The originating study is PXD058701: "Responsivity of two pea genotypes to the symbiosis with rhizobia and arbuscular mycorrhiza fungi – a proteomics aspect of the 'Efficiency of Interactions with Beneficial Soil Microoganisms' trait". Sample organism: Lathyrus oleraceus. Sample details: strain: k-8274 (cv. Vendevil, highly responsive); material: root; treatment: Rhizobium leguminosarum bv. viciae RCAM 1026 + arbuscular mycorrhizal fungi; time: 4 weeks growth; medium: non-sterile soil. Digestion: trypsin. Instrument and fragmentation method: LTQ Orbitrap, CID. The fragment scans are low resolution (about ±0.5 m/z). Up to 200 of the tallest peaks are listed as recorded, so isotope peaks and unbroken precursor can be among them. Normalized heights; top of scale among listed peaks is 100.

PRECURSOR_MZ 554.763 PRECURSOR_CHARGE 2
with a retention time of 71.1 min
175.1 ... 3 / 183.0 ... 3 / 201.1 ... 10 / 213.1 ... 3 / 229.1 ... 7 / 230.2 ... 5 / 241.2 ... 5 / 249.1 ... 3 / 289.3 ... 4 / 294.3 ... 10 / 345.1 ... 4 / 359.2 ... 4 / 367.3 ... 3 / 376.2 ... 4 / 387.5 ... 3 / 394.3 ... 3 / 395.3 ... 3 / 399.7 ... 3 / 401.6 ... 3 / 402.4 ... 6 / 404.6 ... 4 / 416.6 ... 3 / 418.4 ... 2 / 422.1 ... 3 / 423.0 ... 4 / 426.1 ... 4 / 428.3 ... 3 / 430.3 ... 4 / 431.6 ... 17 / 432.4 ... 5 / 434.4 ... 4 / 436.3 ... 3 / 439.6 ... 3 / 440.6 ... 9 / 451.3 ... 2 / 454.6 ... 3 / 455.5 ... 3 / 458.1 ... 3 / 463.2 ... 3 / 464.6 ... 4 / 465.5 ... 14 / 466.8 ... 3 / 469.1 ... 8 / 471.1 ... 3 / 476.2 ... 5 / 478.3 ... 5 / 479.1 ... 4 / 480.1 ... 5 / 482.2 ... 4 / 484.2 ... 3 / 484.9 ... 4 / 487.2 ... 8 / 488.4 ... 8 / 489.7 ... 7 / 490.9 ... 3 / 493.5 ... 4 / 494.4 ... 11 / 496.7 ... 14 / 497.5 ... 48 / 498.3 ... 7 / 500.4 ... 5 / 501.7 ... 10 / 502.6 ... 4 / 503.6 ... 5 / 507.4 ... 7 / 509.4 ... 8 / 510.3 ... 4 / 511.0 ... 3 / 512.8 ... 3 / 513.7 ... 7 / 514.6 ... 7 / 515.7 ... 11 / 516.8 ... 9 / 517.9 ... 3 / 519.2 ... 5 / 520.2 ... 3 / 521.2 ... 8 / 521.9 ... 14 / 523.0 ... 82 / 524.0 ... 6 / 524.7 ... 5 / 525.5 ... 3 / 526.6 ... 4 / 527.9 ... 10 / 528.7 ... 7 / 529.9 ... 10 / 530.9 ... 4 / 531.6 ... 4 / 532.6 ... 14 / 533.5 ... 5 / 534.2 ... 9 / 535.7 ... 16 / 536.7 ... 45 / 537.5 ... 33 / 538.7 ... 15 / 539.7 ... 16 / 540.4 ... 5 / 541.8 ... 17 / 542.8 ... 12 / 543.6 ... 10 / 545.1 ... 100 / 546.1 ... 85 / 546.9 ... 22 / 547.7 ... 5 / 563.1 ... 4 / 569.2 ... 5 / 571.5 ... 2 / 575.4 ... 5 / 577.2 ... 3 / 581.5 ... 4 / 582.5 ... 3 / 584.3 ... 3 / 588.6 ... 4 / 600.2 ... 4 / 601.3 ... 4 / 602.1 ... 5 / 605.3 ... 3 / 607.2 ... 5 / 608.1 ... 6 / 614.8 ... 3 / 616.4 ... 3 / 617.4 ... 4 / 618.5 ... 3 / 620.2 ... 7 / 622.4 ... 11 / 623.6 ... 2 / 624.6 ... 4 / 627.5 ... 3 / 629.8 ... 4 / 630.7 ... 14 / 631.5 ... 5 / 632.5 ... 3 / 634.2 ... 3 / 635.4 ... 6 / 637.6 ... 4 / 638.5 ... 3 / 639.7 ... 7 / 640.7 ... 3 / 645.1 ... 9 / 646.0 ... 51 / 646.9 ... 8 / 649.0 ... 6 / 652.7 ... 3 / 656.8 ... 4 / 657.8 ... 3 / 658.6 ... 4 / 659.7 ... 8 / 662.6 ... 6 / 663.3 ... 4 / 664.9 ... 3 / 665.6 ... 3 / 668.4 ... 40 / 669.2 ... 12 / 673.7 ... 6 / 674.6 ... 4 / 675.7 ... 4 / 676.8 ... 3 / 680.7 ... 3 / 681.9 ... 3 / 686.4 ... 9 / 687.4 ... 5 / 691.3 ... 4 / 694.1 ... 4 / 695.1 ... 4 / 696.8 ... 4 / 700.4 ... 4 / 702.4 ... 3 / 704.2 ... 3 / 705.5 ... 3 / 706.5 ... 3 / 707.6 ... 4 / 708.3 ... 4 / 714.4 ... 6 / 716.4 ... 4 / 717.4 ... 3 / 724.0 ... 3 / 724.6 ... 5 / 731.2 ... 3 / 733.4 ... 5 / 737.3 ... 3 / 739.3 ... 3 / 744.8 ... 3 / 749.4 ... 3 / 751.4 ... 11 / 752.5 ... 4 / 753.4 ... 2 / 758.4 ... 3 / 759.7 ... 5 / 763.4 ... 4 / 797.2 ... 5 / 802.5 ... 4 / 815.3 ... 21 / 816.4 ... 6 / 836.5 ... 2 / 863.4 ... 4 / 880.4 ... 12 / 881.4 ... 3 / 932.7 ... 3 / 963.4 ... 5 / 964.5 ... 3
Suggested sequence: DLEEKAEM[+15.9949]K (99%)
Calculated mass: 1107.5118 Da | Backbone bonds with an ion: 7 of 8 | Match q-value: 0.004 | Neutral mass: 1107.511 Da | Order not fixed by the main ion series: M8-K9
Matched peaks: 201.1 a2, 229.1 b2, 294.3 y2, 440.6 y7++, 469.1 b4-H2O, 487.2 b4, 494.4 y4, 497.5 y8++, 622.4 y5, 623.6 y5 isotope, 686.4 b6, 687.4 b6 isotope, 751.4 y6, 752.5 y6 isotope, 815.3 b7, 816.4 b7 isotope, 880.4 y7, 881.4 y7 isotope